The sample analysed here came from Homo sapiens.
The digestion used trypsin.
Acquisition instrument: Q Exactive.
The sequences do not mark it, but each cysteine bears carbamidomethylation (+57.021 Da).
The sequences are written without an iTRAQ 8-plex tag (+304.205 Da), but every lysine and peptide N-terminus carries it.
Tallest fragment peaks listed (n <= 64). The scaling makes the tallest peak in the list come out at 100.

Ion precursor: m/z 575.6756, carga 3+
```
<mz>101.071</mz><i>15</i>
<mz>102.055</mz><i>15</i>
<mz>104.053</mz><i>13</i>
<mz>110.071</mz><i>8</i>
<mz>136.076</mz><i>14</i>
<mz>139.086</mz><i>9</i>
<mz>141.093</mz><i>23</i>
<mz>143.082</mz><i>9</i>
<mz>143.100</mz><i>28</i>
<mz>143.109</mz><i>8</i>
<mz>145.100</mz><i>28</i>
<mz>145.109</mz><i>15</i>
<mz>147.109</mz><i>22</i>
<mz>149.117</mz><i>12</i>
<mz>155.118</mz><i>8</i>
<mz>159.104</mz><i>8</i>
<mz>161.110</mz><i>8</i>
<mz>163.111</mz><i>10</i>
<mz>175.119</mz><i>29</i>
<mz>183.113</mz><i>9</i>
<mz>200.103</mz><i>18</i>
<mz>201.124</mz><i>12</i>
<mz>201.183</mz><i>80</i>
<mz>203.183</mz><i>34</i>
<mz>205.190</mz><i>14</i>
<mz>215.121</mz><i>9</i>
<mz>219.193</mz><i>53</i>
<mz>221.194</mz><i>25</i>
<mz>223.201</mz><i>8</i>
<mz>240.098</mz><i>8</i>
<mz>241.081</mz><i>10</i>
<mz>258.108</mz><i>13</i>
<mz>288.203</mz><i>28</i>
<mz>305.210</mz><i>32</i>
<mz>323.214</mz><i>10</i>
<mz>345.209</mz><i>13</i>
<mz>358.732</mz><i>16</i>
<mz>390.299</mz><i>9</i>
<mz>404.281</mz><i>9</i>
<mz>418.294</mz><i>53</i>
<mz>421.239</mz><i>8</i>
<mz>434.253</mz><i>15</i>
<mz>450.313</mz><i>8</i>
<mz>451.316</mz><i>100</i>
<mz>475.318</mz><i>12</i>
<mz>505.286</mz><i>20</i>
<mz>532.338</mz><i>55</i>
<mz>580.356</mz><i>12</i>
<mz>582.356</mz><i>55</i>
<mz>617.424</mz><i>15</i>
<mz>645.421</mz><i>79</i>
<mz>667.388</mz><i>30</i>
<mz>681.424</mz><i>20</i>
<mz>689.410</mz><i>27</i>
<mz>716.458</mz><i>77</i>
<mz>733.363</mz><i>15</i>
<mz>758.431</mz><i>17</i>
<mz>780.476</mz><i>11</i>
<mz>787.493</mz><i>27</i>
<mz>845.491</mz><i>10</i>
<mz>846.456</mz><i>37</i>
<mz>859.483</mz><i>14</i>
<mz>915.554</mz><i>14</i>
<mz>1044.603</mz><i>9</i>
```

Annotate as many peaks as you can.
- 451.316: y1 +K
- 582.356: y2 +M
- 681.424: y3 +V
- 505.286: y6^2+ +AQE
- 418.294: b1 +I
- 475.318: b2 +G
- 532.338: b3 +G
- 645.421: b4 +L
- 716.458: b5 +A
- 787.493: b6 +A
- 915.554: b7 +Q
- 1044.603: b8 +E
- 390.299: a1
- 617.424: a4
- 101.071: immonium Q
- 102.055: immonium E
- 104.053: immonium M
- 305.210: intact tag

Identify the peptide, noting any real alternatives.
IGGLAAQEVMK
Confidence: 99%
Competing matches: none in contention